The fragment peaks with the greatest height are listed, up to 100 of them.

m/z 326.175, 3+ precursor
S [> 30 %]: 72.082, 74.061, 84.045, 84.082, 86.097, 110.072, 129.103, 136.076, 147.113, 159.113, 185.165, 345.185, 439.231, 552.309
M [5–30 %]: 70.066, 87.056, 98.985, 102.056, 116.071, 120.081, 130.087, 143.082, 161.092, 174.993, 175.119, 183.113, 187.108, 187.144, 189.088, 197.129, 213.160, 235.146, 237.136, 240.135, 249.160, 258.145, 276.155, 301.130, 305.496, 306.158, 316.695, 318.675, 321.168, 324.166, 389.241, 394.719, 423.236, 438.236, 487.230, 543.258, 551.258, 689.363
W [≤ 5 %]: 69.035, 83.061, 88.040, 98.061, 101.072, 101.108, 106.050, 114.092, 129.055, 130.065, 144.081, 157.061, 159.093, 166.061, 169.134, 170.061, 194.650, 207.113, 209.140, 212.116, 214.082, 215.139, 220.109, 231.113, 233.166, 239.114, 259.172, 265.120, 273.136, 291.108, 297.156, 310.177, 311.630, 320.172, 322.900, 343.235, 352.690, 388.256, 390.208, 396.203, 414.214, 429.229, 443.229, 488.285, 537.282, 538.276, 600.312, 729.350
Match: TSVHYLEK
P(correct): 99%
Modifications: none
Elemental formula: C44H69N11O14
Intensity explained: 69%
Cleavages seen: 7 of 7
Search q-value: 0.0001
Taxon: Saccharomyces cerevisiae
Precursor neutral mass: 975.503 Da
Order not fixed by the main ion series: none
Labelled peaks: V immonium (72.082); y1²⁺ (74.061); E-H2O immonium (84.045); K-NH3 immonium (84.082); L/I immonium (86.097); K immonium (101.108); E immonium (102.056); H immonium (110.072); y1-H2O (129.103); y1-NH3 (130.087); Y immonium (136.076); y1 (147.113); internal SV-CO (159.113); a2 (161.092); internal SV (187.108); b2 (189.088); internal VH-CO (209.140); internal VH (237.136); y2-H2O (258.145); internal HY-CO (273.136); y2 (276.155); internal HY (301.130); internal SVH-H2O (306.158); parent-H2O³⁺ (320.172); internal SVH (324.166); y5²⁺ (345.185); y3 (389.241); y6²⁺ (394.719); internal HYL (414.214); y7-H2O²⁺ (429.229); y7²⁺ (438.236); internal SVHY (487.230); internal HYLE (543.258); y4 (552.309); y5 (689.363)

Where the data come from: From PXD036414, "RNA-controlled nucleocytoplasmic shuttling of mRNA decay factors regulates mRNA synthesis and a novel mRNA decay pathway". Sample: Saccharomyces cerevisiae. The sample: treatment: anti-FLAG pull-down (bait Xrn1-FLAG); extract: SDS-PAGE in-gel tryptic digest. Digested with trypsin. Spectra from Q Exactive, fragmentation method HCD.